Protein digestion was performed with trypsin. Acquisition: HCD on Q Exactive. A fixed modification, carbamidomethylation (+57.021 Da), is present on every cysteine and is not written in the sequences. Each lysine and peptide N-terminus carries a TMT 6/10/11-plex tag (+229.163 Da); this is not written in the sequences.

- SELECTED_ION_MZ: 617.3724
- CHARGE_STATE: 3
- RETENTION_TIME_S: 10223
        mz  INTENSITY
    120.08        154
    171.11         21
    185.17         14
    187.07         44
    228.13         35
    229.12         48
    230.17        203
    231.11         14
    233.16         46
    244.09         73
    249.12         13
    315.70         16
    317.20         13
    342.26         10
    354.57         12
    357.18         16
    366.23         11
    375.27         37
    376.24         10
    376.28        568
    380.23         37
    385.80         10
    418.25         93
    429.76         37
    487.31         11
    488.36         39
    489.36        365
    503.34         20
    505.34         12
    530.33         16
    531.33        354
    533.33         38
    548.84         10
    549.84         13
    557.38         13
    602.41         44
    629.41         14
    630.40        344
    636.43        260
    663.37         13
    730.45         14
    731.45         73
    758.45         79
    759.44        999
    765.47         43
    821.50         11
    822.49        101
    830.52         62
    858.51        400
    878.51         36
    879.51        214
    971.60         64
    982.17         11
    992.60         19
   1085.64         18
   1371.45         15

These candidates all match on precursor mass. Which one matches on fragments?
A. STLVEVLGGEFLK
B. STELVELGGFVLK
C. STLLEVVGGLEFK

A - STLVEVLGGEFLK.

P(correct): 99%
Assignments: 376.28 y1+, 489.36 y2+, 636.43 y3+, 765.47 y4+, 822.49 y5+, 879.51 y6+, 992.60 y7+, 317.20 b1+, 418.25 b2+, 531.33 b3+, 630.40 b4+, 759.44 b5+, 858.51 b6+, 971.60 b7+, 1085.64 b9+, 758.45 y12-H2O++, 503.34 a3+, 602.41 a4+, 731.45 a5+, 830.52 a6+, 171.11 internal-LG, 187.07 internal-GE, 228.13 internal-LGG, 229.12 internal-VE, 244.09 internal-GGE, 357.18 internal-LGGE, 120.08 immonium F, 230.17 cleaved tag